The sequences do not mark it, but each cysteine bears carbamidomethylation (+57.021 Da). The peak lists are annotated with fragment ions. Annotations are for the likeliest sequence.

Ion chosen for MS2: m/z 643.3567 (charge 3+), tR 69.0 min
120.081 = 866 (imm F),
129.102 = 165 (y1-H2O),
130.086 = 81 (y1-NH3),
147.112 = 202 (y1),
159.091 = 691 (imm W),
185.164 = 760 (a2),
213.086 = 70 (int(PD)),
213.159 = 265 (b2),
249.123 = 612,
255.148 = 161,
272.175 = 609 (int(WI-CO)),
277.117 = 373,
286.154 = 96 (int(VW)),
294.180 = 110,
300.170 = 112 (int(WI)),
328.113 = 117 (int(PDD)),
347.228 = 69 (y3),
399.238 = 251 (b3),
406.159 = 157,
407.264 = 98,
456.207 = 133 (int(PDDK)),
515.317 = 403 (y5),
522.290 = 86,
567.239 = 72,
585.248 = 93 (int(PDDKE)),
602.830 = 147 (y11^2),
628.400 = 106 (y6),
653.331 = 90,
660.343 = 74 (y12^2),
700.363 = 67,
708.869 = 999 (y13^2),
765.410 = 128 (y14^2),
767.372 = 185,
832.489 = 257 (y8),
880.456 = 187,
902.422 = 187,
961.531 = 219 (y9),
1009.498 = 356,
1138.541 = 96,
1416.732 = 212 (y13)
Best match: LVWIPDDKEGFLPASIK
Conf.: firm
Other contenders: none
Elemental formula: C92H142N20O25; Monoisotopic mass: 1927.0455 Da; Precursor error: +1.4 ppm; Matched intensity: 72%; Bond coverage: 11 of 16; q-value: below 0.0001; Precursor neutral mass: 1927.048 Da
Looks chimeric with: FEELNMDLFK (2+), giving b2 277.117, y2 294.180, b3 406.159, y3 407.264, y4 522.290, y5 653.331, y6 767.372, y7 880.456, y8 1009.498, y9 1138.541

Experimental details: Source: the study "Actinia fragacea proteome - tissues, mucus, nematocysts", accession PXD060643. Source species: Actinia fragacea. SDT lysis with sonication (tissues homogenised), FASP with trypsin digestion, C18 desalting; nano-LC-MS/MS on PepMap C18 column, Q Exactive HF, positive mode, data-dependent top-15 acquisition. Sample details: material: nematocysts; extract: SDT buffer protein extract, trypsin digest. The enzyme used for digestion was trypsin. These spectra were measured on Q Exactive HF.